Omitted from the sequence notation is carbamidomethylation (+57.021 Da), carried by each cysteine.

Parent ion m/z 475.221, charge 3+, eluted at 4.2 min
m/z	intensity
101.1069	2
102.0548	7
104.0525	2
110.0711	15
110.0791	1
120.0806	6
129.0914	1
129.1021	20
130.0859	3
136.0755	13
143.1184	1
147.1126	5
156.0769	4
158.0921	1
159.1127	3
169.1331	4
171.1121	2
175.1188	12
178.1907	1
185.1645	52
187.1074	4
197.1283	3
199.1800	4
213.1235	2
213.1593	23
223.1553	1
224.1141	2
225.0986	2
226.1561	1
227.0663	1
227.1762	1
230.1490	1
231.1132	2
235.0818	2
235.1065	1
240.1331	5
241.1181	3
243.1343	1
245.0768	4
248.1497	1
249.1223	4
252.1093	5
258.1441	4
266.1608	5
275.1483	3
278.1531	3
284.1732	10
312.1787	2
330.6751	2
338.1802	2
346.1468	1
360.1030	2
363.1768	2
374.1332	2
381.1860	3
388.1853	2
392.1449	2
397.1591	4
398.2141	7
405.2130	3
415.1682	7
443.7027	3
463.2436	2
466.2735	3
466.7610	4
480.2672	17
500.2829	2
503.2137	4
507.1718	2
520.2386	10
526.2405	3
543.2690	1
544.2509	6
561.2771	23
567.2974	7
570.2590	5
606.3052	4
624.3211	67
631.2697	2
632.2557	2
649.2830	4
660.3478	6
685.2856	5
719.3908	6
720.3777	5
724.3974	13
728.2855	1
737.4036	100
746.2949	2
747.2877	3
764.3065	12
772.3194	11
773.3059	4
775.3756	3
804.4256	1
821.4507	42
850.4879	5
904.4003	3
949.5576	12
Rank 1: KEFDEDVYNHK
Confidence in the match: secure, 99%
Alternatives: none close
Chemical formula: C63H90N16O22 | Bonds covered: 9 of 10 | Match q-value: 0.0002 | Neutral mass: 1422.641 Da | Residues the ladder does not order: K1-E2
Peak annotations: y(4) = 561.2771, y(1)-H2O = 129.1021, imm. H = 110.0711, imm. Y = 136.0755, b(6) = 764.3065, y(2) = 284.1732, b(4) = 520.2386, y(3) = 398.2141, imm. E = 102.0548, imm. F = 120.0806, y(4)-NH3 = 544.2509, y(5) = 660.3478, b(4)-NH3^2+ = 252.1093, y(2)-H2O = 266.1608, b(2)-H2O = 240.1331, y(1) = 147.1126, b(5) = 649.2830, b(2) = 258.1441, b(4)-NH3 = 503.2137, y(3)-NH3 = 381.1860, b(6)-NH3 = 747.2877, y(1)-NH3 = 130.0859, b(3) = 405.2130, y(6) = 775.3756, y(7)-H2O^2+ = 443.7027, b(2)-NH3 = 241.1181, y(6)^2+ = 388.1853, int EFD-H2O = 374.1332, int DED = 360.1030, int FDED = 507.1718, b(6)-H2O = 746.2949, b(5)-NH3 = 632.2557, a(1) = 101.1069, y(5)^2+ = 330.6751, b(5)-H2O = 631.2697, int EFD = 392.1449, y(4)-H2O = 543.2690, a(2) = 230.1490

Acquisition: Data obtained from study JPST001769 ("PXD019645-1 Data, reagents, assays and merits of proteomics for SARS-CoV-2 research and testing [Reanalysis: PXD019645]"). Digest: trypsin. MS instrument: Orbitrap Fusion Lumos.